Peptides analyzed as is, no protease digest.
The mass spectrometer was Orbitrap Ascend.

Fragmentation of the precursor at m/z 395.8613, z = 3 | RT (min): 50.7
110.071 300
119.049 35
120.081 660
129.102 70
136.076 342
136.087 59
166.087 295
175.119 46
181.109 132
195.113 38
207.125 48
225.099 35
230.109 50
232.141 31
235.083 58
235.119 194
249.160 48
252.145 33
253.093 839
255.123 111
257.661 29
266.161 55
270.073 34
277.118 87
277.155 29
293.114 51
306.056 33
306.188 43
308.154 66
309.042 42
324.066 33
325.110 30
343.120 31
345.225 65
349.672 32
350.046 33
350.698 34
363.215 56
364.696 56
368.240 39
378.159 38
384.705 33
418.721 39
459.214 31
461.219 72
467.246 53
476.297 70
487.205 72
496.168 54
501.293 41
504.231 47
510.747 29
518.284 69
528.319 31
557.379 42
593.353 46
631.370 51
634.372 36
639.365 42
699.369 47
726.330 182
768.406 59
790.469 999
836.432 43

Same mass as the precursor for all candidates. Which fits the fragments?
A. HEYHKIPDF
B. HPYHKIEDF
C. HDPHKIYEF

Pick C, HDPHKIYEF. Matched b and y fragment ions: 3 for A, 3 for B and 10 for C.

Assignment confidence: confident, 99%
Annotated peaks: 166.087 y1, 699.369 y5, 836.432 y6, 418.721 y6^2, 467.246 y7^2, 253.093 b2, 487.205 b4, 308.154 b5^2, 364.696 b6^2, 510.747 b8^2, 277.118 y2-18, 235.083 b2-18, 225.099 a2, 459.214 a4, 207.125 int(PH-28), 235.119 int(PH), 249.160 int(IY-28), 266.161 int(HK), 277.155 int(IY), 293.114 int(YE), 363.215 int(PHK), 476.297 int(PHKI), 639.365 int(PHKIY), 768.406 int(PHKIYE), 110.071 H immonium, 120.081 F immonium, 136.076 Y immonium